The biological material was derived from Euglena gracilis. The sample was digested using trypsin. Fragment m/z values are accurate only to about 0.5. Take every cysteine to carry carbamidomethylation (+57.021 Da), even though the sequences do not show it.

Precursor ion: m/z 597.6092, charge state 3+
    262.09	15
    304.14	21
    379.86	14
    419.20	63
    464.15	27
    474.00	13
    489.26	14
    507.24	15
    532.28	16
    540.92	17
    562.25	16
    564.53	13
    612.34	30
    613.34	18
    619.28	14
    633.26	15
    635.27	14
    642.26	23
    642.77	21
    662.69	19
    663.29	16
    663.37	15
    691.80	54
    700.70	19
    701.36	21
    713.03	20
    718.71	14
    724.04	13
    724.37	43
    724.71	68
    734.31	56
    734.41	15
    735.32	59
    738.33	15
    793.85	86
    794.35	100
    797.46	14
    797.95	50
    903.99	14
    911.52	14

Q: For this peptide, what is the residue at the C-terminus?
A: Lysine (K).

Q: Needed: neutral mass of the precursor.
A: 1789.806 Da, which is the difference m/z − 1.00728 multiplied by 3.

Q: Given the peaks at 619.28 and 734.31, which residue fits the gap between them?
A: Subtraction gives 115.03, which matches the residue mass of aspartate (D) (115.03).

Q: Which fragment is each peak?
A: 419.20 (y4); 619.28 (y6); 734.31 (y7); 562.25 (y9++); 642.26 (y10++); 691.80 (y11++); 794.35 (y13++); 262.09 (b3)

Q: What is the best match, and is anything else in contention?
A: GFGFVCFK[GG]DAESANK, 0.99

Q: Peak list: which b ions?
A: b3.

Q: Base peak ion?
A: m/z 794.35: y13++, the last 13 residues (GFVCFKDAESANK), charge 2+.

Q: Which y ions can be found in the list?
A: y4, y6, y7, y9, y10, y11 and y13.